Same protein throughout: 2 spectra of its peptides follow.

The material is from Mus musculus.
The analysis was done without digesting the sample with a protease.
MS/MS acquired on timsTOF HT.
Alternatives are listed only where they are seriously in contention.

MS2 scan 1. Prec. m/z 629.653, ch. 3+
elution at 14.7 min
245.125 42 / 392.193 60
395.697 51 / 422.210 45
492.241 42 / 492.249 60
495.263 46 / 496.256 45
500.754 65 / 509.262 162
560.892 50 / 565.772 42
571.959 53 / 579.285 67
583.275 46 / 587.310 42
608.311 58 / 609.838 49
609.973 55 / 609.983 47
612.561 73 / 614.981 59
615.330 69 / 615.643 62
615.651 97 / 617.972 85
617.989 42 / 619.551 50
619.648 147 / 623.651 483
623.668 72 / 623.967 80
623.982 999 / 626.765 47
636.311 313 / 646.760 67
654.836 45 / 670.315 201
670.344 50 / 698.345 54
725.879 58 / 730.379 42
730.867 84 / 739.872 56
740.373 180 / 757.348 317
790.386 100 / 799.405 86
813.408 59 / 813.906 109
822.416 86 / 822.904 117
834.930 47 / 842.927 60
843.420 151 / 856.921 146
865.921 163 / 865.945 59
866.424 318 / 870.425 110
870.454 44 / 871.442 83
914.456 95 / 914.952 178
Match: RSFTSGPGARISSSSFSR (prob. 99%)
Ions assigned:
| m/z | ion |
|---|---|
| 623.98 | parent-NH3 3+ |
| 623.65 | parent-H2O 3+ |
| 866.42 | y17 2+ isotope |
| 757.35 | y7 |
| 636.31 | b6 |
| 670.32 | y6 |
| 740.37 | y15-NH3 2+ |
| 865.92 | y17 2+ |
| 509.26 | b10 2+ |
| 843.42 | b9-H2O |
| 856.92 | b17 2+ |
| 870.43 | y8 |
| 813.91 | y16-NH3 2+ |
| 790.39 | b8 |
| 822.42 | y16 2+ |
| 730.87 | b15-H2O 2+ |
| 579.29 | b5 |
| 500.75 | b10-NH3 2+ |
| 392.19 | y3-NH3 |
| 492.25 | b4 |
| 813.41 | b16 2+ |
| 608.31 | a6 |
| 739.87 | b15 2+ |
| 698.35 | y14 2+ |
| 395.70 | b8 2+ |
| 583.28 | y5 |
| 422.21 | b9-H2O 2+ |
| 496.26 | y4 |
| 654.84 | y13 2+ |
| 245.13 | y2-NH3 |

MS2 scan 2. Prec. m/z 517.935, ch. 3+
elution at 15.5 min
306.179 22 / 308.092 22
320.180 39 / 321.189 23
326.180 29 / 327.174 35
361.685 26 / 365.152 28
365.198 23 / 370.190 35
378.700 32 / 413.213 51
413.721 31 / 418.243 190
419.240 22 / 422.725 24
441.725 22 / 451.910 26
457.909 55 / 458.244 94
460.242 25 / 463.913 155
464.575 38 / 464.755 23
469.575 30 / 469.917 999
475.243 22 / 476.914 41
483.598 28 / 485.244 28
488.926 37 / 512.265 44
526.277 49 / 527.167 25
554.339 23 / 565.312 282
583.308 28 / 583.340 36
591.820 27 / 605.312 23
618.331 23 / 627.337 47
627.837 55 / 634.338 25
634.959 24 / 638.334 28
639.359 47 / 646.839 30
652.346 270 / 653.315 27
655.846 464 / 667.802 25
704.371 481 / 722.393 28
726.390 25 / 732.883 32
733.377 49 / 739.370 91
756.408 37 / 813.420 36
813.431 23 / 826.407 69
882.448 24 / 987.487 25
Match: SGPGARISSSSFSRVG (prob. 99%)
Ions assigned:
| m/z | ion |
|---|---|
| 469.92 | y14 3+ |
| 704.37 | y14 2+ |
| 655.85 | y13 2+ |
| 565.31 | y5 |
| 652.35 | y6 |
| 418.24 | y4 |
| 739.37 | y7 |
| 826.41 | y8 |
| 627.84 | y12 2+ isotope |
| 526.28 | b6 |
| 639.36 | b7 |
| 627.34 | y12 2+ |
| 512.27 | parent-NH3 3+ |
| 320.18 | b7 2+ |
| 488.93 | y15 3+ |
| 813.42 | b9 |
| 370.19 | y7 2+ |
| 732.88 | y15 2+ |
| 646.84 | y13-H2O 2+ |
| 583.31 | y11-NH3 2+ |
| 485.24 | b11-H2O 2+ |
| 591.82 | y11 2+ |
| 987.49 | b11 |
| 726.39 | b8 |
| 634.34 | y6-H2O |
| 882.45 | b10-H2O |
| 618.33 | y12-H2O 2+ |
| 441.73 | b10-H2O 2+ |

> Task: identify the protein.
Keratin, type II cytoskeletal 8 (Krt8, P11679).

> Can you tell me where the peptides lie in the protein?
RSFTSGPGARISSSSFSR (23-40), SGPGARISSSSFSRVG (27-42).

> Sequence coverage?
The peptides cover 20 of the 490 residues, i.e. 4%.